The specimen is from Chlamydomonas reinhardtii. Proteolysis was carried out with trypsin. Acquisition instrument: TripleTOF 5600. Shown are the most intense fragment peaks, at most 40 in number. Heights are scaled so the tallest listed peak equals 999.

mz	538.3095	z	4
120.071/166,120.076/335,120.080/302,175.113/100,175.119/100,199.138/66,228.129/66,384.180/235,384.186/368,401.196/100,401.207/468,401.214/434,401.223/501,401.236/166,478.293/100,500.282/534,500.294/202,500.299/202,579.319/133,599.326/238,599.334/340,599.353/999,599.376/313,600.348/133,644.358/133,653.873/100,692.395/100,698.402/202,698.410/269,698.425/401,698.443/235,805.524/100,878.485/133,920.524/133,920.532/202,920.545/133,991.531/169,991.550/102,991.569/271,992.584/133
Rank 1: IQVHTLLDALNSFVVVPER (very likely)
Elemental formula: C98H160N26O28; Error: +9.0 ppm; Explained intensity: 39%; Measured neutral mass: 2149.209 Da; Order taken from the database: I1-T5, L6-D8, L10-F13, P17-E18
Fragment matches:
120.08 Imm-F
175.12 y1
384.19 y3-NH3
401.21 y3
500.28 y4
579.32 b5
599.35 y5
644.36 b12-H2O^2+
698.43 y6
920.52 b8
991.55 b9